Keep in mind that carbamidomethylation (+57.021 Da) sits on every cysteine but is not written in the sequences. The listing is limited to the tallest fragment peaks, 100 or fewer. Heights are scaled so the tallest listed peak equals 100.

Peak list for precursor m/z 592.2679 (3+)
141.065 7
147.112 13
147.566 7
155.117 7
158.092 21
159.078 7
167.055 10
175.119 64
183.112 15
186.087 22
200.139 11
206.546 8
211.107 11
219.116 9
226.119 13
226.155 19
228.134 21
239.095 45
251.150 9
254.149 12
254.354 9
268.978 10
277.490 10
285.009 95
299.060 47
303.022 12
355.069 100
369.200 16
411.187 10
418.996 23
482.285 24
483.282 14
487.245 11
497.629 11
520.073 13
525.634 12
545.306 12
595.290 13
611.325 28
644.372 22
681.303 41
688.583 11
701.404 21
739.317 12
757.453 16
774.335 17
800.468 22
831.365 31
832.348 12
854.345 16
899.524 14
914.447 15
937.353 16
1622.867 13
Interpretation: LNADGDRFCDELGHR, 99%
Mods: only the fixed ones
Calculated monoisotopic mass: 1773.7853 Da
Mass error: -1.9 ppm
Matched intensity: 26%
Bond coverage: 7 of 14
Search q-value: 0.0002
Source protein: fumarate reductase (NADH) (MMYC01_206664, A0A175VVK1)
Protein's organism: Madurella mycetomatis
Annotation: 175.119 y1, 369.200 y3, 482.285 y4, 611.325 y5, 681.303 y11++, 774.335 y13++, 831.365 y14++, 228.134 b2, 158.092 y1-NH3, 211.107 b2-NH3, 200.139 a2

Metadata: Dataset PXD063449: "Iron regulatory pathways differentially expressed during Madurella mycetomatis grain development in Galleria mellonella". The sample was sourced from Madurella mycetomatis. Sample details: strain: MM55; material: mycelia; treatment: iron limitation; time: 7 days; medium: iron-deplete yeast nitrogen base with glucose and glutamine, pH 6.5; extract: SDS lysate, FASP tryptic digest. The sample was digested using trypsin. Fragmentation: HCD; instrument: Q Exactive.